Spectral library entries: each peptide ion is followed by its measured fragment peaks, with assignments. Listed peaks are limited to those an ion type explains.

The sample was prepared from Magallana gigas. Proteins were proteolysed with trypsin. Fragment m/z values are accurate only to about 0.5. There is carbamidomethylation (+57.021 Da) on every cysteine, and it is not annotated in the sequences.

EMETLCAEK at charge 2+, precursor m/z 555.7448
233.10,3 <a2>
243.10,9 <b2-H2O>
347.27,20 <y3>
372.13,12 <b3-H2O>
425.83,14 <y7^2+>
473.17,35 <b4-H2O>
474.18,7 <b4-H2O 13C>
489.26,3 <y4-H2O>
507.19,100 <y4>
508.18,19 <y4 13C>
546.78,82 <precursor-H2O^2+>
586.17,25 <b5-H2O>
587.22,6 <b5-H2O 13C>
603.28,3 <y5-NH3>
620.28,44 <y5>
621.27,10 <y5 13C>
703.34,3 <y6-H2O>
721.30,35 <y6>
722.35,14 <y6 13C>
746.22,12 <b6-H2O>
747.09,6 <b6-H2O 13C>
817.35,6 <b7-H2O>
850.39,16 <y7>
851.42,5 <y7 13C>
946.29,15 <b8-H2O>
947.34,7 <b8-H2O 13C>
Probability: 0.99